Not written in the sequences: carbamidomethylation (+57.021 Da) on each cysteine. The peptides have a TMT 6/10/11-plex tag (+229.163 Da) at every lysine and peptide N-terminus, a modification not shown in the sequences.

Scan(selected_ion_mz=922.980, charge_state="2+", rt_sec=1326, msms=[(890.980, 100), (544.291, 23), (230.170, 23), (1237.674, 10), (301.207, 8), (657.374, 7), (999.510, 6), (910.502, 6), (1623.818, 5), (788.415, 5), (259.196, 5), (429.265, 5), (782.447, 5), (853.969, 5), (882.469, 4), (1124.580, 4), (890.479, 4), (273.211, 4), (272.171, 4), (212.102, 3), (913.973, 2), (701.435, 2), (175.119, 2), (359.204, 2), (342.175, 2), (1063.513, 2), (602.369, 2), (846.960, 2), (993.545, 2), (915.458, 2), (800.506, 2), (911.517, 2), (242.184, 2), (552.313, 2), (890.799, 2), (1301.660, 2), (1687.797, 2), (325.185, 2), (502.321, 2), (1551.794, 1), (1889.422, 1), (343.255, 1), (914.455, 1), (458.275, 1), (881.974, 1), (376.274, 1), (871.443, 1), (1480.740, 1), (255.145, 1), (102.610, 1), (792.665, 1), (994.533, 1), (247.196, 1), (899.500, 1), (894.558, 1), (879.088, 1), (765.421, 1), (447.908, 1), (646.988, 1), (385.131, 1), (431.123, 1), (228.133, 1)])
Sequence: AQDLMM(+15.99)GAPNLVSPR, 0.98
Mods: oxidation on M6 | Elemental formula: C75[13C]4H134N21[15N]O24S2 | Calculated mass: 1843.9487 Da | Intensity explained: 77% | Bond coverage: 11 of 14 | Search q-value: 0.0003 | Observed mass: 1843.945 Da | Residues the ladder does not order: G7-A8, P9-L11
Fragment matches:
890.980,parent-CH4SO²⁺
544.291,b3
230.170,whole tag
1237.674,y12-CH4SO
301.207,b1
657.374,b4
999.510,b8-CH4SO
910.502,y9
788.415,b5
429.265,b2
782.447,y7
1124.580,y11-CH4SO
273.211,a1
272.171,y2
913.973,parent-H2O²⁺
175.119,y1
359.204,y3
342.175,y3-NH3
1063.513,b8
993.545,y10-CH4SO
1301.660,y12
325.185,int. PNL
914.455,parent-NH3²⁺
458.275,y4
255.145,y2-NH3
765.421,y7-NH3

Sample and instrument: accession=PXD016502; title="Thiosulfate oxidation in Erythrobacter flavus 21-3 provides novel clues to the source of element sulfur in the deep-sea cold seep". The sample was sourced from Qipengyuania flava. Recorded for this sample: strain: 21-3; genome: CP032228; material: cells; genotype: wild type; medium: 2216E marine broth in artificial seawater. enzyme=trypsin. Acquisition: HCD on Q Exactive Plus.